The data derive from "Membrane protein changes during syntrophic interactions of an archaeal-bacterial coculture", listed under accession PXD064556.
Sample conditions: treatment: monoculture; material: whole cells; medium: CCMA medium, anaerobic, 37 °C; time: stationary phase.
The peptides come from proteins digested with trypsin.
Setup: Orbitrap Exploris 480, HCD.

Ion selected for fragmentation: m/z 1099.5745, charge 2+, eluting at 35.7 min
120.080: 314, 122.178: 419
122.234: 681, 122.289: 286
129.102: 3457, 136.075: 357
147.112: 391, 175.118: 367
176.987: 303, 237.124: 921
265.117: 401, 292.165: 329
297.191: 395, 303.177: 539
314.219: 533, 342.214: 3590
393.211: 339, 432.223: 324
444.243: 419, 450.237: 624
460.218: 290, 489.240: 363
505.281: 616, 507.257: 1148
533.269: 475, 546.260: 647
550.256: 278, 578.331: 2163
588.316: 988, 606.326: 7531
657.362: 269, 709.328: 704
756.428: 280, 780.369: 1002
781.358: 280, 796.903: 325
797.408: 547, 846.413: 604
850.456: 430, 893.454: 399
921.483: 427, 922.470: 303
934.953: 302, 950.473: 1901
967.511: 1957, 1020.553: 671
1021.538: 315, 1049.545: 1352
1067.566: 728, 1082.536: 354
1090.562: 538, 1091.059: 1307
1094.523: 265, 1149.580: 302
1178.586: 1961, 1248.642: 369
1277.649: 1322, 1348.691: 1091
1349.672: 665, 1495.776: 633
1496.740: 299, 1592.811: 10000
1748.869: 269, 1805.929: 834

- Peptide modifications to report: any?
  No.

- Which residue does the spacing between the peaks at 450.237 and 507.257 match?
  A residue mass of 57.021, that of glycine (G), matches the observed gap of 57.020.

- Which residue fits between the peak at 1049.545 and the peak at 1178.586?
  That is a gap of 129.041, so it matches glutamate (E) (residue mass 129.043).

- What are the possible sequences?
    TYKGGVPFAVEVGLAYGGEAGR [0.99]

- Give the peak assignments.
  imm. F at 120.080, imm. Y at 136.075, y1 at 175.118, a2 at 237.124, b2 at 265.117, int YK at 292.165, y3 at 303.177, int KGGV at 342.214, b3 at 393.211, y4 at 432.223, b4 at 450.237, y5 at 489.240, b5 at 507.257, y6 at 546.260, a6 at 578.331, b6-18 at 588.316, b6 at 606.326, y7 at 709.328, y8 at 780.369, y16(2+) at 796.903, y16(2+)+i at 797.408, b8 at 850.456, y9 at 893.454, b9 at 921.483, y10 at 950.473, y20(2+) at 967.511, b10 at 1020.553, y11 at 1049.545, precursor-18(2+) at 1090.562, precursor-17(2+) at 1091.059, b11 at 1149.580, y12 at 1178.586, b12 at 1248.642, y13 at 1277.649, y14 at 1348.691, y15 at 1495.776, y16 at 1592.811, y18 at 1748.869, y19 at 1805.929

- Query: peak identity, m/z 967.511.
  m/z 967.511 represents y20(2+), namely the last 20 residues (KGGVPFAVEVGLAYGGEAGR), charge 2+.

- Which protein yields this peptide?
  Type 2 DNA topoisomerase 6 subunit B (top6B, Q6LYK2, Methanococcus maripaludis), residues 496 to 517.